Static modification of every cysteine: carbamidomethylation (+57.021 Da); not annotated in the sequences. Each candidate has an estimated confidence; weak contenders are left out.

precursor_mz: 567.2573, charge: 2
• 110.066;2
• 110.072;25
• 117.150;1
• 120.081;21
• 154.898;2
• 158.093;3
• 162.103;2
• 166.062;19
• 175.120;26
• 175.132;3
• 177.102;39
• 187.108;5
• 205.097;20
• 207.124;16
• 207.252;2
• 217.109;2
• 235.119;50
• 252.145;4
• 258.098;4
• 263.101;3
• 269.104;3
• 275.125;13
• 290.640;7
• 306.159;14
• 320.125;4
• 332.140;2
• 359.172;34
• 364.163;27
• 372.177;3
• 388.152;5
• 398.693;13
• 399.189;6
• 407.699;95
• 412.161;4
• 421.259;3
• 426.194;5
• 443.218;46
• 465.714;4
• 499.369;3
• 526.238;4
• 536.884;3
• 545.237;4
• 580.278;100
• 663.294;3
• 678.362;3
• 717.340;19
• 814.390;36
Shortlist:
* GFDPHHHMR 99%
Chemical formula: C49H68N18O12S | Cleavages seen: 7 of 8 | Protein match: Transducin-like enhancer protein 4 (TLE4, Q04727) | Position in protein: 423-431
Annotated peaks: 110.07 Imm-H; 120.08 Imm-F; 158.09 y1-NH3; 175.12 y1; 177.10 a2; 205.10 b2; 207.12 internal PH-CO; 235.12 internal PH; 263.10 internal FD; 275.13 internal HH; 290.64 y4++; 306.16 y2; 320.13 b3; 359.17 y5++; 372.18 internal PHH; 399.19 y6-NH3++; 407.70 y6++; 426.19 y3-NH3; 443.22 y3; 580.28 y4; 717.34 y5; 814.39 y6

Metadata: The sample analysed here came from Homo sapiens. These are HCD spectra.